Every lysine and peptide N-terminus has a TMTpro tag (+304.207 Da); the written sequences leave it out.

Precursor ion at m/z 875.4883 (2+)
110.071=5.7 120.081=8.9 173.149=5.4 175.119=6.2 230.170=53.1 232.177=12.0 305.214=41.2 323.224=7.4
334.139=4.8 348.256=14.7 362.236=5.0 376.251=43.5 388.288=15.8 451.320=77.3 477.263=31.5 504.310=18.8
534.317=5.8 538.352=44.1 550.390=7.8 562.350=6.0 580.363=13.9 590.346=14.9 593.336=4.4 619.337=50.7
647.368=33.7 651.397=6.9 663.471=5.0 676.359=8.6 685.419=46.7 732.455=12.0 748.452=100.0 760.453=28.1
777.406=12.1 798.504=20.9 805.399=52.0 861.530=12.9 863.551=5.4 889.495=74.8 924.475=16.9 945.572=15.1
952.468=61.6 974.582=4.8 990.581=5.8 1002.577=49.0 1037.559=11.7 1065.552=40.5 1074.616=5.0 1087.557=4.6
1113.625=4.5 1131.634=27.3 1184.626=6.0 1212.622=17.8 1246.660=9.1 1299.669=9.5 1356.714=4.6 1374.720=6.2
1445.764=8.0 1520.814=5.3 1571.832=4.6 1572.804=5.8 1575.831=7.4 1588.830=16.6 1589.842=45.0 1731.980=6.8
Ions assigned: immonium F (120.08) | whole tag (305.21) | int(GEF) (334.14) | a1 (348.26) | b1 (376.25) | y1 (451.32) | b2 (504.31) | y2 (538.35) | b3 (619.34) | b4 (676.36) | y3 (685.42) | a5 (777.41) | y4 (798.50) | b5 (805.40) | a6 (924.48) | y5 (945.57) | b6 (952.47) | a7 (1037.56) | b7 (1065.55) | y6 (1074.62) | y7-18 (1113.63) | y7 (1131.63) | a8 (1184.63) | b8 (1212.62) | y8 (1246.66) | y9-18 (1356.71) | y9 (1374.72)
Candidate sequences:
1) AQDGEFIFSK | firm, 99%
Elemental formula: C68[13C]14H126N14[15N]4O23
Precursor error: +1.5 ppm
Intensity explained: 51%
Bonds covered: 9 of 9
Taxon: Mus musculus
Neutral mass: 1748.962 Da
Order taken from the database: none

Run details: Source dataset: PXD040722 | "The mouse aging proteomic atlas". organism=Mus musculus. Recorded for this sample: strain: C57BL/6J; genotype: wild type; mixed in run: ages 6, 15, 24 and 30 months. Digested with trypsin. The instrument in this experiment was Orbitrap Fusion Lumos.